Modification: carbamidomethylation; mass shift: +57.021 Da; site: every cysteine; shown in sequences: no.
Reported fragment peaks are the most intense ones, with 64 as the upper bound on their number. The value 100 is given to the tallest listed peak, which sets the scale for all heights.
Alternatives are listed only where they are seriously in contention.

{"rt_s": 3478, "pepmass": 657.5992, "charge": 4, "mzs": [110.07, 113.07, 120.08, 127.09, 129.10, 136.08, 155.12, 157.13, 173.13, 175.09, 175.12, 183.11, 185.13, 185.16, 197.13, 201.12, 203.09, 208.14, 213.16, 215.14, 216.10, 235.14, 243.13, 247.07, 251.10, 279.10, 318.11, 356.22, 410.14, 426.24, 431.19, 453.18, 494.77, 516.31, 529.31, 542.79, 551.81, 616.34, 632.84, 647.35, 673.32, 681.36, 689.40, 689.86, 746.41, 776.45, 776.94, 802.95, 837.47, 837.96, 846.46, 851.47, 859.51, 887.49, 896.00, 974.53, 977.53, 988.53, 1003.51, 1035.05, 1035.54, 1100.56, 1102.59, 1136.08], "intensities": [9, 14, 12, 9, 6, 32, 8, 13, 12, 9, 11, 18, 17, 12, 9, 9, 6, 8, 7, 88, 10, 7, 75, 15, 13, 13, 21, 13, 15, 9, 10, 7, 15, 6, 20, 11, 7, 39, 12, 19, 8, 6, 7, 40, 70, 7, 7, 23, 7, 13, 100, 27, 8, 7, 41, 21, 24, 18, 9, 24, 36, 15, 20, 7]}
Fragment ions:
| m/z | ion |
|---|---|
| 551.81 | y10^2+ |
| 1035.54 | y18^2+ |
| 243.13 | b2 +LE |
| 356.22 | b3 +L |
| 673.32 | b6 +AMD |
| 681.36 | y12-H2O^2+ |
| 837.96 | y15-H2O^2+ |
| 887.49 | y16-H2O^2+ |
| 215.14 | a2 |
| 318.11 | internal AMD |
| 410.14 | internal MDY |
| 431.19 | internal LAMD |
| 110.07 | immonium H |
| 136.08 | immonium Y |
Peptide matches:
- LELAMDYVSIINYLHHSPVGTRV, low, 60%
- something unlisted, low, 40%
Neutral mass: 2626.368 Da

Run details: The sample was obtained from Homo sapiens. Spectra were acquired by HCD fragmentation.